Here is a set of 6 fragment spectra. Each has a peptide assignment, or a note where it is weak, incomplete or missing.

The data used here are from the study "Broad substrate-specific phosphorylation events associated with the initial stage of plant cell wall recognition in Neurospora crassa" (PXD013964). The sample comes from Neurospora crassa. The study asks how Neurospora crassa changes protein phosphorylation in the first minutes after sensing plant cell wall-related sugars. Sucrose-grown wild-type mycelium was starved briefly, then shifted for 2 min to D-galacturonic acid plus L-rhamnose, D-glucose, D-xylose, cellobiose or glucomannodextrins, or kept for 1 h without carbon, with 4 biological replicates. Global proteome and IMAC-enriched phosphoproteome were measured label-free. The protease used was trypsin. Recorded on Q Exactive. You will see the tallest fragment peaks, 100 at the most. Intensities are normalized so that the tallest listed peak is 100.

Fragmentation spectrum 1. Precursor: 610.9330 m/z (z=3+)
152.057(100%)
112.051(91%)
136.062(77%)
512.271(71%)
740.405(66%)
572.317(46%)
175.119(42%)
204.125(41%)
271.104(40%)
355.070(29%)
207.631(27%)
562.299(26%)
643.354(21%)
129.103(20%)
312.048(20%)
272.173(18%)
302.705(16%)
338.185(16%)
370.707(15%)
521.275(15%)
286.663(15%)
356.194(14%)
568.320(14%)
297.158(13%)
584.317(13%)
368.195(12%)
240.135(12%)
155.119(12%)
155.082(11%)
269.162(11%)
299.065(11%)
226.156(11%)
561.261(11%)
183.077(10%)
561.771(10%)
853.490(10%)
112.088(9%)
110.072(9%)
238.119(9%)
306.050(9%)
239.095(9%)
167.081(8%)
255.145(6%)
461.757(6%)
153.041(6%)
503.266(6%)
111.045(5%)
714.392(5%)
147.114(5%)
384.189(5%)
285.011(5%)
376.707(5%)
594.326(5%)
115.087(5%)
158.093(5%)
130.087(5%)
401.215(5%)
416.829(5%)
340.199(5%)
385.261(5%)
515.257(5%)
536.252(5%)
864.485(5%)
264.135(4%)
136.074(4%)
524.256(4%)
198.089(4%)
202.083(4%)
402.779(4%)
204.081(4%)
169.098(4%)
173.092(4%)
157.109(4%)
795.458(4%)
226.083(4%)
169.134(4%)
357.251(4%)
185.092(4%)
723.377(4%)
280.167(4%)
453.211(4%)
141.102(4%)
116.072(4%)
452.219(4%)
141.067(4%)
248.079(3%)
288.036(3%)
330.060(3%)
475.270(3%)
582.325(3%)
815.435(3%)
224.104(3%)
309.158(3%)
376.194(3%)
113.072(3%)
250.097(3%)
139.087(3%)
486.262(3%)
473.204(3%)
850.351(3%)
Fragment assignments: y1+ +R at 175.119, y3+ +NS at 376.194, y4+ +V at 475.270, y5+ +P at 572.317, y5++ at 286.663, y6+ +A at 643.354, y7+ +A at 714.392, y8+ +T at 815.435, y1-H2O+ at 157.109, y1-NH3+ at 158.093, b3-H3PO4+ at 198.089, b4-H3PO4+ at 297.158, b5-H3PO4+ at 368.195, R-NH3 immonium at 112.088
Rank 1: AGS[+79.9663]VAPSAS[+79.9663]GATAAPVNSR (40%) or AGS[+79.9663]VAPS[+79.9663]ASGATAAPVNSR (25%) or AGS[+79.9663]VAPSASGAT[+79.9663]AAPVNSR (5%) or AGSVAPS[+79.9663]AS[+79.9663]GATAAPVNSR (5%) or something unlisted (25%)
Too few site-determining ions to place the modification firmly.

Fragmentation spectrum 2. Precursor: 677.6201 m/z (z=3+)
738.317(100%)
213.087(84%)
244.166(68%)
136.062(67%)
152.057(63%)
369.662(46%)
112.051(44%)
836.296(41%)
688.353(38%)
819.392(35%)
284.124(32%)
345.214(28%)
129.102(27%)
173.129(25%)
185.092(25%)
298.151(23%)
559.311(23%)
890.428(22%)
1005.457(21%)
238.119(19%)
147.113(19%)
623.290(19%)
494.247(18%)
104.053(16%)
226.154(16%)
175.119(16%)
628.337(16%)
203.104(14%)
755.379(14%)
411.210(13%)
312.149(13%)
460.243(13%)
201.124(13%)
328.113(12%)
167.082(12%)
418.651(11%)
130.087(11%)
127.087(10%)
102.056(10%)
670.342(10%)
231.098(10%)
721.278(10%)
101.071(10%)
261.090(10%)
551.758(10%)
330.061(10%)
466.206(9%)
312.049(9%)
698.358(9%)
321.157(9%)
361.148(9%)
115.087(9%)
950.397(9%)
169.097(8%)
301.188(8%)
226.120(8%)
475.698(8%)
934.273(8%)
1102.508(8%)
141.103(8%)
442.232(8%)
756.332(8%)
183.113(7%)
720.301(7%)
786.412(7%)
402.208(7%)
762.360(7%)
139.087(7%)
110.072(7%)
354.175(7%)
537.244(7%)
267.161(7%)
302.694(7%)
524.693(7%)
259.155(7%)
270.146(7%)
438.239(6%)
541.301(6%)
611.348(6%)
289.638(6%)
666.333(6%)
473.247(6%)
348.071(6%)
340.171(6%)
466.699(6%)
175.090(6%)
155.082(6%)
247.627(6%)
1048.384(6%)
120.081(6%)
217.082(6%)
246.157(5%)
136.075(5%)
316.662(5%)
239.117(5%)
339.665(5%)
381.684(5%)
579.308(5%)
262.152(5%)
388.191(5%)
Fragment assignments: y1+ +R at 175.119, y2+ +S at 262.152, y4+ +GM[+15.9949] at 466.206, y5+ +A at 537.244, y7+ +PQ at 762.360, y7++ at 381.684, y8+ +G at 819.392, b2+ +SI at 201.124, y4-CH4SO+ at 402.208, y5-CH4SO+ at 473.247, y7-CH4SO+ at 698.358, y8-CH4SO+ at 755.379, b2-H2O+ at 183.113, b3-H3PO4+ at 270.146, b5-H3PO4+ at 438.239, a2+ at 173.129, Q immonium at 101.071, M immonium at 104.053
Rank 1: SIS[+79.9663]PAVGMGGQM[+15.9949]GPQAGM[+15.9949]SR (55%) or SIS[+79.9663]PAVGM[+15.9949]GGQMGPQAGM[+15.9949]SR (30%)
Too few site-determining ions to place the modification firmly.

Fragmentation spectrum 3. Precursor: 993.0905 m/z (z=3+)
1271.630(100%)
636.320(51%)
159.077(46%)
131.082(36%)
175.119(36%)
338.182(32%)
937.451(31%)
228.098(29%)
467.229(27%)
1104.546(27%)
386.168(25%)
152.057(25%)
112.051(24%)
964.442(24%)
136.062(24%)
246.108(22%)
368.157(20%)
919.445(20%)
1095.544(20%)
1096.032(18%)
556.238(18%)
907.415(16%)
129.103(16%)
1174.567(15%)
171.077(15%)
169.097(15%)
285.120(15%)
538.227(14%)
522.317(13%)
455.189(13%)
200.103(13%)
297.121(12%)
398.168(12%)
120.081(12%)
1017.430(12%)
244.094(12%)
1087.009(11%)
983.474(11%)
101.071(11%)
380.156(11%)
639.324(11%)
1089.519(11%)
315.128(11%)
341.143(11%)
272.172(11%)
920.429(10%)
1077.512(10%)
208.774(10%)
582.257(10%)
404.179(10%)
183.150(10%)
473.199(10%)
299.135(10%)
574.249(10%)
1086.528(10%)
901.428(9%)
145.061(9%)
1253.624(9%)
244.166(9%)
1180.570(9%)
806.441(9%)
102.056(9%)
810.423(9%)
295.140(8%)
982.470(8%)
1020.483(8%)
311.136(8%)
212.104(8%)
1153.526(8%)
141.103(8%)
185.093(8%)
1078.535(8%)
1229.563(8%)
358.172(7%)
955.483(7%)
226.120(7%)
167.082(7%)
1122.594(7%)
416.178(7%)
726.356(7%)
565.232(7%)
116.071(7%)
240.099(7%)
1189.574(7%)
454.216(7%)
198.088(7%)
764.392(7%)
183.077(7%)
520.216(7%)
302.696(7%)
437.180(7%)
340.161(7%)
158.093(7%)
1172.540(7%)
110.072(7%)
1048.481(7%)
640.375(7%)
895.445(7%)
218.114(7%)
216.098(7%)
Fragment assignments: y1+ +R at 175.119, y2+ +Y at 338.182, y3+ +E at 467.229, y4+ +D at 582.257, y7+ +PVE at 907.415, y7++ at 454.216, y8+ +G at 964.442, y9+ +L at 1077.512, y10+ +P at 1174.567, y11+ +P at 1271.630, y11++ at 636.320, y21++ at 1153.526, b2+ +SA at 159.077, b3+ +S at 246.108, b5+ +GT at 404.179, y1-NH3+ at 158.093, y4-NH3+ at 565.232, y11-H2O+ at 1253.624, y18-H3PO4++ at 955.483, y21-H3PO4++ at 1104.546, b3-H2O+ at 228.098, b4-H2O+ at 285.120, b5-H2O+ at 386.168, b6-H2O+ at 473.199, b7-H3PO4+ at 574.249, a2+ at 131.082, a3+ at 218.114, int(PA-CO) at 141.103, int(SG) at 145.061, int(PA) at 169.097, int(ASG-H2O) at 198.088, int(PN) at 212.104, int(ASG) at 216.098, int(PNS) at 299.135, E immonium at 102.056
Rank 1: SASGTST[+79.9663]PNSGSS[+79.9663]RPATPPLGPVEDEYR (25%) or SASGTST[+79.9663]PNSGS[+79.9663]SRPATPPLGPVEDEYR (25%) or SASGTST[+79.9663]PNSGSSRPAT[+79.9663]PPLGPVEDEYR (20%) or SASGTST[+79.9663]PNS[+79.9663]GSSRPATPPLGPVEDEYR (5%) or something unlisted (25%)
Too few site-determining ions to place the modification firmly.

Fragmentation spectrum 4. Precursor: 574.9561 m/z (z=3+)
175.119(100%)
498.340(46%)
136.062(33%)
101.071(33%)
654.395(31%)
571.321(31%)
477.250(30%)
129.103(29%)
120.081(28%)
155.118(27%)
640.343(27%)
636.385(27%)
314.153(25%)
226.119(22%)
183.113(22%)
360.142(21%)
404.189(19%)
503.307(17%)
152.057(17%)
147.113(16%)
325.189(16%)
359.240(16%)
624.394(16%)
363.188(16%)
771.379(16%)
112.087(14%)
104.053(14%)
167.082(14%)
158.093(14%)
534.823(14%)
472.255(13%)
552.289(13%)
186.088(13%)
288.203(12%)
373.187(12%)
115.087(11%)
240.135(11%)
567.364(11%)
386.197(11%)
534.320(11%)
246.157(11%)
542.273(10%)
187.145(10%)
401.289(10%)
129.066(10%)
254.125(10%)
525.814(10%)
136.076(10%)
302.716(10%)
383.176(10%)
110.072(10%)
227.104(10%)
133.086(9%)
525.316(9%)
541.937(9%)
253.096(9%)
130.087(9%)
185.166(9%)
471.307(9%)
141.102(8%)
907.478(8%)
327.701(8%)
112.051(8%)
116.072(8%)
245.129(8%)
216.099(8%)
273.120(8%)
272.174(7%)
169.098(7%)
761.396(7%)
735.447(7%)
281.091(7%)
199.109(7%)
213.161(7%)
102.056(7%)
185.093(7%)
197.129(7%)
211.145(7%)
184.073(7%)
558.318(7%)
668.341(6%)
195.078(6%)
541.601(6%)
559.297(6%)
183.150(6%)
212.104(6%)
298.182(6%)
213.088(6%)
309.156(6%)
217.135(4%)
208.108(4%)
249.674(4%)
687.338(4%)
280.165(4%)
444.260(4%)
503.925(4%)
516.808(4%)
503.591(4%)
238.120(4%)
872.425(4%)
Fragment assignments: y1+ +R at 175.119, y2+ +I at 288.203, y3+ +I at 401.289, y4+ +P at 498.340, y4++ at 249.674, b2+ +FP at 245.129, b3+ +Q at 373.187, b4+ +V at 472.255, b8+ at 872.425, y1-NH3+ at 158.093, y5-H3PO4+ at 567.364, y6-H3PO4+ at 654.395, y6-H3PO4++ at 327.701, a2+ at 217.135, a4+ at 444.260, int(SQG) at 273.120, int(PQV) at 325.189, Q immonium at 101.071, R-NH3 immonium at 112.087, F immonium at 120.081
Rank 1: FPQVSQGQVSS[+79.9663]PIIR (85%) or FPQVSQGQVS[+79.9663]SPIIR (15%)
Too few site-determining ions to place the modification firmly.
Error: -2.2 ppm
Matched intensity: 29%
Order not shown by the fragments: F1-P2, S5-Q8, V9-S11

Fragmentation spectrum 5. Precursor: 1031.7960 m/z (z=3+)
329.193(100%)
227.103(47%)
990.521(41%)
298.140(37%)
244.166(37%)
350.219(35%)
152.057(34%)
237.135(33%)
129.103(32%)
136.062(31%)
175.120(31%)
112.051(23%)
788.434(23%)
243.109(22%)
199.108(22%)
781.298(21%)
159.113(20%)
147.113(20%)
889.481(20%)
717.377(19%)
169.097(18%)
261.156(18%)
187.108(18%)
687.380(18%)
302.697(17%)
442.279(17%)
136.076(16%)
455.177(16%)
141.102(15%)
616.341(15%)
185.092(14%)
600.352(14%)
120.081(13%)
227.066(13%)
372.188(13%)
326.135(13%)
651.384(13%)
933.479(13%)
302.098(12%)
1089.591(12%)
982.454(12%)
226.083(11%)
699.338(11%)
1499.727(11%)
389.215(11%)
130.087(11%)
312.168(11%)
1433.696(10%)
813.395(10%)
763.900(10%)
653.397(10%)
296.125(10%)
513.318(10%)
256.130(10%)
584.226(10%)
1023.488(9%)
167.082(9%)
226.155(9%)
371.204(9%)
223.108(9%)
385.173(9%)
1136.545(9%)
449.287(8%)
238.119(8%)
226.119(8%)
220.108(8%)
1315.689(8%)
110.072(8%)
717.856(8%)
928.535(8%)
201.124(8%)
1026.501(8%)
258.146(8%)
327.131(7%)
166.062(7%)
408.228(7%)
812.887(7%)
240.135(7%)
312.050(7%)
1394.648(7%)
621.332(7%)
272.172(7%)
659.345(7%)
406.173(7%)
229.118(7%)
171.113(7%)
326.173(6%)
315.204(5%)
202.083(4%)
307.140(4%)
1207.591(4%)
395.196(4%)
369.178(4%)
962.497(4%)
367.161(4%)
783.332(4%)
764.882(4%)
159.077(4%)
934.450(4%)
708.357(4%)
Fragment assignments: y1+ +K at 147.113, y2+ +N at 261.156, y3+ +Q at 389.215, y6+ +GGI at 616.341, y8+ +AT at 788.434, y10+ +SS at 962.497, y12+ +SS at 1136.545, y13+ +A at 1207.591, y15+ +PE at 1433.696, b2+ +VH at 237.135, b3+ +L at 350.219, b4+ +V at 449.287, b6+ +GD at 621.332, b10+ at 1023.488, y1-H2O+ at 129.103, y1-NH3+ at 130.087, y3-H2O+ at 371.204, y3-NH3+ at 372.188, H immonium at 110.072
Rank 1: VHLVGDSNSNSGSAS[+79.9663]PAPEASSSSATGGIQNK (70%) or VHLVGDSNSNSGS[+79.9663]ASPAPEASSSSATGGIQNK (15%) or VHLVGDSNSNS[+79.9663]GSASPAPEASSSSATGGIQNK (15%)
Too few site-determining ions to place the modification firmly.

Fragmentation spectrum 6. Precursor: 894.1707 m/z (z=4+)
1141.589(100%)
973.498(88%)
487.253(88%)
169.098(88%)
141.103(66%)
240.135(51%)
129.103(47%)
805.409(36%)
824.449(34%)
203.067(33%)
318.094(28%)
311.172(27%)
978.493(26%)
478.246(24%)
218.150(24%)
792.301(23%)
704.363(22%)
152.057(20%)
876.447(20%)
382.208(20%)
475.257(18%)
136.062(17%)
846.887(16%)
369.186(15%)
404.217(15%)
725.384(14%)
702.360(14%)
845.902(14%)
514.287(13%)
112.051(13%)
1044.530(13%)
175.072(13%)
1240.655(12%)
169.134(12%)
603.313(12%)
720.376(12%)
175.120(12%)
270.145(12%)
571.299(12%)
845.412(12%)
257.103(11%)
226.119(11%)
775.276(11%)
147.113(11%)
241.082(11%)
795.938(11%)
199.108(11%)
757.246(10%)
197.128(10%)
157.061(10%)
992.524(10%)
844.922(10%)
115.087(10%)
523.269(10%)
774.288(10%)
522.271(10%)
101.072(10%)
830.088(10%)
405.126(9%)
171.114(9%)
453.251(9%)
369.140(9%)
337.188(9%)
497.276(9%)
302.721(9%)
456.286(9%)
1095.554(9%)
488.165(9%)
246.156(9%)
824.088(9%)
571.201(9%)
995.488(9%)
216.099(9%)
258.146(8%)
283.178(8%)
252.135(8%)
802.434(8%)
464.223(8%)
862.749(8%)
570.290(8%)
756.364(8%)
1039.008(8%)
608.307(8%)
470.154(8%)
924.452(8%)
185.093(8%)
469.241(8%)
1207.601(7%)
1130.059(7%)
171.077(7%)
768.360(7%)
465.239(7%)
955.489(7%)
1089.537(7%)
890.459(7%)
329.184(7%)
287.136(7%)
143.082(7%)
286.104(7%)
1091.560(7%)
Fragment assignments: y1+ +K at 147.113, y2+ +A at 218.150, y4+ +GE at 404.217, y5+ +A at 475.257, y6+ +Q at 603.313, y7+ +T at 704.363, y8+ +T at 805.409, y9+ +A at 876.447, y10+ +P at 973.498, y10++ at 487.253, y11+ +A at 1044.530, y12+ +P at 1141.589, y12++ at 571.299, y13+ +V at 1240.655, b2+ +SD at 203.067, b3+ +D at 318.094, b4+ +S at 405.126, b8+ at 792.301, y1-H2O+ at 129.103, y3-H2O+ at 329.184, y10-H2O+ at 955.489, y10-H2O++ at 478.246, y18-NH3++ at 890.459, b5-H2O+ at 488.165, b8-H2O+ at 774.288, b8-NH3+ at 775.276, a2+ at 175.072, int(APA) at 240.135, int(TPA-H2O) at 252.135, int(TPA) at 270.145, int(TNA) at 287.136, int(APAA) at 311.172, int(PAPA) at 337.188, int(PAAAA) at 382.208, int(KEVV) at 456.286, int(PAAEK) at 497.276, int(PATTQA) at 570.290, Q immonium at 101.072
Rank 1: SDDSTTNAPAAAAAS[+79.9663]PTPAAEKEVVPAPATTQAGEAK (60%) or SDDSTTNAPAAAAASPT[+79.9663]PAAEKEVVPAPATTQAGEAK (30%)
Too few site-determining ions to place the modification firmly.